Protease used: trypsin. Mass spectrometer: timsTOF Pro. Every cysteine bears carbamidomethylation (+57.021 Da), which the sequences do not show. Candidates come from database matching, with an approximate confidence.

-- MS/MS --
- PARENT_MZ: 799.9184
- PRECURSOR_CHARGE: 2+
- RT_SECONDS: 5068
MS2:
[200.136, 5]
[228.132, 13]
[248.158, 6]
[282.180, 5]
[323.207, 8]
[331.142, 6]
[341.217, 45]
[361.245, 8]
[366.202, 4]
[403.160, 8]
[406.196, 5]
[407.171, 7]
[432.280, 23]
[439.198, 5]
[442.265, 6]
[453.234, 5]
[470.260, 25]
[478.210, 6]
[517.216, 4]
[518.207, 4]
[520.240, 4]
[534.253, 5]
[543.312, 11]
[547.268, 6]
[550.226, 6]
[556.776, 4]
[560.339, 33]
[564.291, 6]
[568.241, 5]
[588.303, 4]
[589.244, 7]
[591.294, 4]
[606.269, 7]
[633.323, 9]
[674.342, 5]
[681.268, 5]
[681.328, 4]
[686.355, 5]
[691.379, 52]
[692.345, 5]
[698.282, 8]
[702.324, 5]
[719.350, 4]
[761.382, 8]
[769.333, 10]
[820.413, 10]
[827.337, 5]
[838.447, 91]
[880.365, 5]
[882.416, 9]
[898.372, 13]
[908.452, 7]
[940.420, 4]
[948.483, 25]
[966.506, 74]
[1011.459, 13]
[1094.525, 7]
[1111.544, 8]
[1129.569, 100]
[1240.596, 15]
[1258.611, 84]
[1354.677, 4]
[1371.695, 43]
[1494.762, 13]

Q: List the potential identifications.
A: {"NLLEYQFMQALTK": 0.99}

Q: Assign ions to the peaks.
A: 200.136 a2 | 228.132 b2 | 248.158 y2 | 323.207 b3-H2O | 331.142 int(MQA) | 341.217 b3 | 361.245 y3 | 406.196 int(LEY) | 407.171 int(QFM) | 432.280 y4 | 439.198 int(YQF) | 442.265 a4 | 453.234 b4-NH3 | 470.260 b4 | 478.210 int(FMQA) | 534.253 int(LEYQ) | 543.312 y5-NH3 | 556.776 y9-NH3^2 | 560.339 y5 | 568.241 int(EYQF) | 633.323 b5 | 686.355 y11^2 | 691.379 y6 | 761.382 b6 | 838.447 y7 | 908.452 b7 | 966.506 y8 | 1129.569 y9 | 1240.596 y10-H2O | 1258.611 y10 | 1354.677 y11-NH3 | 1371.695 y11

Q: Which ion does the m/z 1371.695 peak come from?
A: The peak at m/z 1371.695 belongs to y11, i.e. the last 11 residues (LEYQFMQALTK), charge 1+.

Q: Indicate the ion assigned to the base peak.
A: The identity of the m/z 1129.569 peak is y9: the last 9 residues (YQFMQALTK), charge 1+.

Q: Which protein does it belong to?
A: C-type MBL-2 protein (mbl, Q4LAN6, Oncorhynchus mykiss), residues 97 to 109; number of other genes with the same peptide: 11.